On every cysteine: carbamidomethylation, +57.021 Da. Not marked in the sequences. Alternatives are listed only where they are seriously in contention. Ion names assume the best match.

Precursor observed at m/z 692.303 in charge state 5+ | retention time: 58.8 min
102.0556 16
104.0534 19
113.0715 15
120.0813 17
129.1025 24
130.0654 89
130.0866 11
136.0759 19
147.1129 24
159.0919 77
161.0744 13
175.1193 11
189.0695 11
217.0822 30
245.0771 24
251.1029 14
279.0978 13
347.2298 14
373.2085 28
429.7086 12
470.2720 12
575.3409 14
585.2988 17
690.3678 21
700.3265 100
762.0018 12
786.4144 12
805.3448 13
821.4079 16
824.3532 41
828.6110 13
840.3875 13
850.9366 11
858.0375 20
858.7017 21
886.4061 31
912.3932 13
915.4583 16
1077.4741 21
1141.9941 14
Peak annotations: imm(E) = 102.0556, imm(M) = 104.0534, y_1-H2O = 129.1025, y_1-NH3 = 130.0866, y_1 = 147.1129, imm(W) = 159.0919, int. GM-CO = 161.0744, int. GM = 189.0695, int. ES = 217.0822, int. ED = 245.0771, y_3 = 347.2298, b_4 = 470.2720, y_5 = 575.3409, b_5 = 585.2988, y_6 = 690.3678, b_6 = 700.3265, y_20(3+) = 805.3448, y_7 = 821.4079, y_21(3+) = 824.3532, y_14(2+) = 840.3875, y_22(3+) = 858.0375, b_7 = 886.4061, y_18(2+) = 1077.4741, y_19(2+) = 1141.9941
Leading candidate: RLAEDDWTGMESEEENKKDDEEMDIDTVK (0.99)
Elemental formula: C141H221N37O60S2 | Monoisotopic mass: 3456.4821 Da | Matched intensity: 65% | Protein's organism: Homo sapiens | Neutral mass: 3456.479 Da | Stretches of unproven order: R1-E4, S12-E15, N16-E22, I25-D26, T27-V28

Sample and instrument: Sampled organism(s): Homo sapiens. Sample details: material: bladder tissue; method: LC-MS/MS, Q Exactive HF. The proteins underwent trypsin digestion. Fragmentation used: HCD.